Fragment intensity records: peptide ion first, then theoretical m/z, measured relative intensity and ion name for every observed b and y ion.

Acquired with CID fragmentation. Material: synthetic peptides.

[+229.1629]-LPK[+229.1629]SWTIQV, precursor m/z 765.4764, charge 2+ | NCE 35
343.2543 20 b1
442.8021 6 b4²⁺
535.8418 11 b5²⁺
586.3656 41 b6²⁺
594.3529 3 y8²⁺
642.9077 53 b7²⁺
706.9370 100 b8²⁺
733.3879 3 y6
797.5649 2 b3
884.5970 1 b4
1070.6763 7 b5
1171.7240 5 b6
1187.6986 40 y8
1284.8080 5 b7

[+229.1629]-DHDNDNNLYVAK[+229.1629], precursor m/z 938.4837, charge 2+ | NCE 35
345.1971 28 b1
376.2757 60 y1
447.3128 54 y2
482.2561 12 b2
525.8109 2 y7²⁺
527.7230 8 b7²⁺
546.3813 29 y3
583.3243 2 y8²⁺
584.2650 8 b8²⁺
597.2830 81 b3
665.7967 6 b9²⁺
697.8593 3 y10²⁺
709.4446 36 y4
711.3259 13 b4
750.8495 2 b11²⁺
766.3887 9 y11²⁺
822.5287 25 y5
826.3529 100 b5
1050.6145 79 y7
1054.4387 16 b7
1165.6415 10 y8
1167.5228 27 b8
1279.6843 61 y9
1330.5862 23 b9
1394.7113 16 y10
1429.6545 25 b10
1500.6917 35 b11
1531.7703 23 y11

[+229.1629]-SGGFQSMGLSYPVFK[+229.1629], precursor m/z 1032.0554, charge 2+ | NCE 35
376.2757 33 y1
523.3442 35 y2
570.3367 5 y8²⁺
578.3136 2 b4
622.4125 3 y3
679.3730 3 y10²⁺
706.3721 2 b5
719.4653 100 y4
743.4023 4 y11²⁺
793.4042 5 b6
816.9365 5 y12²⁺
845.4472 10 y13²⁺
873.9579 5 y14²⁺
882.5287 31 y5
924.4446 12 b7
969.5607 50 y6
981.4661 16 b8
1082.6448 9 y7
1094.5502 17 b9
1139.6663 20 y8
1181.5823 15 b10
1270.7067 2 y9
1344.6455 18 b11
1357.7388 1 y10
1441.6984 2 b12
1485.7974 2 y11
1540.7667 7 b13
1632.8657 1 y12
1687.8352 7 b14
1689.8872 8 y13

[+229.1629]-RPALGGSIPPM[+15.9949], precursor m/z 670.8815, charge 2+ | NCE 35
263.1060 9 y2
360.1588 61 y3
386.2713 4 b1
491.3058 4 b8²⁺
539.8322 22 b9²⁺
588.3585 22 b10²⁺
868.5202 4 b7
955.4918 4 y10
981.6043 100 b8